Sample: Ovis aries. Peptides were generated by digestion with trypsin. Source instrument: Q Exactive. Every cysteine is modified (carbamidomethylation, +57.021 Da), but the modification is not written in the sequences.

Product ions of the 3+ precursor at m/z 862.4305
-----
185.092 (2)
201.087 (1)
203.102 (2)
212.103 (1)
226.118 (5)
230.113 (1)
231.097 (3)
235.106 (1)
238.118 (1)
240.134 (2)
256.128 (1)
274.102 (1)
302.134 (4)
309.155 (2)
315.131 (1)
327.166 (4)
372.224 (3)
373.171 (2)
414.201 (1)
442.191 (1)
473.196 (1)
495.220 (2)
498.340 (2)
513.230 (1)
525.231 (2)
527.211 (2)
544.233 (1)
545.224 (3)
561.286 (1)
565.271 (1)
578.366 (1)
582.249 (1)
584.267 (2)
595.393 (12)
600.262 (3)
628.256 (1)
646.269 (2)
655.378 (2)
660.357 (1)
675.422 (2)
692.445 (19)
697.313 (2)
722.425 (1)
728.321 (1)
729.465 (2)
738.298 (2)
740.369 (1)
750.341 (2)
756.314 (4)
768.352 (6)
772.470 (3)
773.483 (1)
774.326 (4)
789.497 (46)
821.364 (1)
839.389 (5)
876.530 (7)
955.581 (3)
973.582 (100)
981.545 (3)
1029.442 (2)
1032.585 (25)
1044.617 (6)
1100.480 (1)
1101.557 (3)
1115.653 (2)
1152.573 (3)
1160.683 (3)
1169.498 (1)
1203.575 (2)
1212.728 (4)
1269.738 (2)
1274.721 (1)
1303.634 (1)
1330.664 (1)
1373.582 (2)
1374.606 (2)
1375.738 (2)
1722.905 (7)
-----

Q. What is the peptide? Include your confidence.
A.
#1 TEAAGDTQPSAASEGPAAPSPPPPLLR: almost certain

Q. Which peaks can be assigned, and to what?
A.
185.092: internal-PS
201.087: internal-EA
203.102: a2
212.103: internal-TQ-H2O
226.118: internal-QP
230.113: internal-TQ
231.097: b2
238.118: internal-PSA-H2O
240.134: internal-PAA
256.128: internal-PSA
274.102: internal-GDT
302.134: b3
309.155: internal-TQP-H2O
315.131: internal-AAGD
327.166: internal-TQP
373.171: b4
414.201: internal-TQPS
442.191: internal-DTQP
498.340: y4
527.211: b6-H2O
545.224: b6
578.366: y5-NH3
595.393: y5
628.256: b7-H2O
646.269: b7
675.422: y6-NH3
692.445: y6
756.314: b8-H2O
772.470: y7-NH3
774.326: b8
789.497: y7
876.530: y8
955.581: y9-H2O
973.582: y9
1029.442: b11
1044.617: y10
1100.480: b12
1115.653: y11
1169.498: b13-H2O
1269.738: y13
1373.582: b15

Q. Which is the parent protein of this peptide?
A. Vesicle amine transport 1 (VAT1, A0AC11E6H6), residues 32 to 58 (shared; other genes: 1).